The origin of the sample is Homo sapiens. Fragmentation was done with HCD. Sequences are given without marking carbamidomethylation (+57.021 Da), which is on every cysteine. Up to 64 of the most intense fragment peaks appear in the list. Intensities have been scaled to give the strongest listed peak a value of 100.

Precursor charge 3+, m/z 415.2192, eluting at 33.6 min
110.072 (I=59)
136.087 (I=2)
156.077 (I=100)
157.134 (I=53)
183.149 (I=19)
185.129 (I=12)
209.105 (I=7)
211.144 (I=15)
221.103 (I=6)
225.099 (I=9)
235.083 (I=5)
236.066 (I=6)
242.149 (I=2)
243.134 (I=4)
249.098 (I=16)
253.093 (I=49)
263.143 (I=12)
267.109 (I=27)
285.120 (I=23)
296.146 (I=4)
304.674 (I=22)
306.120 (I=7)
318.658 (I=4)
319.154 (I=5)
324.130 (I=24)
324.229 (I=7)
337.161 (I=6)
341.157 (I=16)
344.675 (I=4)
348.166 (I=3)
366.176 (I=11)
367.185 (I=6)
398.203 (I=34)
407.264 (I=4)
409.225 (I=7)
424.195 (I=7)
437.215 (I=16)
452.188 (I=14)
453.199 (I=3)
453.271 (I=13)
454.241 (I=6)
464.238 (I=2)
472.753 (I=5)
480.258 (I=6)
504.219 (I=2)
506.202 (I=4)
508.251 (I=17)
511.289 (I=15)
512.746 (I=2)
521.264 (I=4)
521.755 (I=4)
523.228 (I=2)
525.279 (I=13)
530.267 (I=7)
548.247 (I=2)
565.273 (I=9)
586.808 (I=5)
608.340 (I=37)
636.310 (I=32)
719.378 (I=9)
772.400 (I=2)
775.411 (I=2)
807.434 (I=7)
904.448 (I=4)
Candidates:
1) ALDHAQPLLEH (99%)
PTMs: none; Molecular formula: C55H86N16O17; Theoretical neutral mass: 1242.6357 Da; Error: +0.1 ppm; Explained intensity: 81%; Bonds covered: 10 of 10; Protein: Perilipin-5 (PLIN5, Q00G26); Organism: Homo sapiens; Residues whose order the peaks leave open: none
Fragment assignments: 156.077 (y1); 110.072 (immonium H); 157.134 (a2); 253.093 (internal-DH); 608.340 (y5); 398.203 (y3); 636.310 (b6); 267.109 (y2-H2O); 324.130 (internal-DHA); 285.120 (y2); 304.674 (y5++); 183.149 (internal-PL-CO); 508.251 (b5); 437.215 (b4); 511.289 (y4); 211.144 (internal-PL); 452.188 (internal-DHAQ); 453.271 (internal-PLLE); 185.129 (b2); 366.176 (internal-LDH); 225.099 (internal-DH-CO); 719.378 (y6-NH3); 324.229 (internal-PLL); 807.434 (y7); 209.105 (internal-HA); 530.267 (y9++); 367.185 (b7++); 337.161 (internal-HAQ); 480.258 (a5); 586.808 (y10++); 472.753 (y8++); 521.755 (y9-NH3++); 521.264 (y9-H2O++); 318.658 (b6++); 243.134 (internal-LE); 464.238 (y8-NH3++)